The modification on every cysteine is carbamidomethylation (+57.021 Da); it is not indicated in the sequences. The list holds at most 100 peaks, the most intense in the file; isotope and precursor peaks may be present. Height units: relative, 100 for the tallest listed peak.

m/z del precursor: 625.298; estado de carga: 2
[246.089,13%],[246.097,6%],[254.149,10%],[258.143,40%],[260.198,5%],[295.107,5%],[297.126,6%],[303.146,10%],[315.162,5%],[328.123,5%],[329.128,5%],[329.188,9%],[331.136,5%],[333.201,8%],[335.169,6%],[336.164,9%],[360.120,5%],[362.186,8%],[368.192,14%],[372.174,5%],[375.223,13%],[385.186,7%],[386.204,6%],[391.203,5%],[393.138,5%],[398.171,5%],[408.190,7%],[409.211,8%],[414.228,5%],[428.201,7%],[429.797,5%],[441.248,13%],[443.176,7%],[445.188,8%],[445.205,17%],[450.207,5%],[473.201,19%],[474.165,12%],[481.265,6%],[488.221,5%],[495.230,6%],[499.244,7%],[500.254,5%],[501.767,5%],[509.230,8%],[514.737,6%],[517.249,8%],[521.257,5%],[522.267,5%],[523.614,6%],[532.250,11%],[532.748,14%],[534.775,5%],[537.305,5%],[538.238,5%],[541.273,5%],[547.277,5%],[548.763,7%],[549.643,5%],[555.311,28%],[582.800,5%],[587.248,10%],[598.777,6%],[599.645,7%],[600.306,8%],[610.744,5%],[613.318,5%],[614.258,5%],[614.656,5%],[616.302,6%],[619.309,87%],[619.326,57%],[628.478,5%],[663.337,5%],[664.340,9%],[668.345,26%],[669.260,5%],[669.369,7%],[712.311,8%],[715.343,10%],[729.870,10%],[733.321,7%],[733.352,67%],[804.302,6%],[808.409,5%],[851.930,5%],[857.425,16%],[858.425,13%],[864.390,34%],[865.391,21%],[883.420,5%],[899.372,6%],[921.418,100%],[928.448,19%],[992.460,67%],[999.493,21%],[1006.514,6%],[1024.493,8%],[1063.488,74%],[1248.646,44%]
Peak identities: 260.198 (y2 +LK), 375.223 (y3 +D), 619.309 (y5 +PM(+15.99)), 733.352 (y6 +N), 864.390 (y7 +M), 921.418 (y8 +G), 992.460 (y9 +A), 1063.488 (y10 +A), 532.250 (y10++), 258.143 (b3 +SVA), 329.188 (b4 +A), 386.204 (b5 +G), 517.249 (b6 +M), 555.311 (y5-CH4SO), 715.343 (y6-H2O), 857.425 (y8-CH4SO), 488.221 (y9-NH3++), 999.493 (y10-CH4SO), 500.254 (y10-CH4SO++), 368.192 (b5-H2O), 614.258 (b7-NH3), 616.302 (precursor-H2O++), 246.089 (int(MN)), 360.120 (int(PM(+15.99)D)), 474.165 (int(NPM(+15.99)D)), 532.748 (y10++ 13C), 858.425 (y8-CH4SO 13C), 865.391 (y7 13C)
Best match: SVAAGMNPM(+15.99)DLK (0.99)
Modified residues: oxidation on M9
Monoisotopic mass: 1248.5842 Da
Explained intensity: 54%
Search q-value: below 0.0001
Protein match: Chaperonin GroEL (groEL, B8H163)
Neutral mass: 1248.581 Da
Residues the ladder does not order: S1-V2, P8-M9, L11-K12

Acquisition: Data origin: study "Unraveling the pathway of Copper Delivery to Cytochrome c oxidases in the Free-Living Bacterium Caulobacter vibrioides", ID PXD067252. Sample from Caulobacter vibrioides NA1000. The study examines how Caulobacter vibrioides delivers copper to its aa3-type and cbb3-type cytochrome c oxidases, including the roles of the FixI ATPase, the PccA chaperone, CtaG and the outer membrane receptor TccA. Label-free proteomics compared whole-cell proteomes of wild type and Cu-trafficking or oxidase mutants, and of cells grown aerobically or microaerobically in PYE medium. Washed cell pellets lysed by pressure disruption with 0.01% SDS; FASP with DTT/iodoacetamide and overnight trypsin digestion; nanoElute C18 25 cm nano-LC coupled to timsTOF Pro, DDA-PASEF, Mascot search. Experimental condition: strain: NA1000; material: whole cells. Proteolysis was carried out with trypsin. Tandem mass spectra were obtained on timsTOF Pro.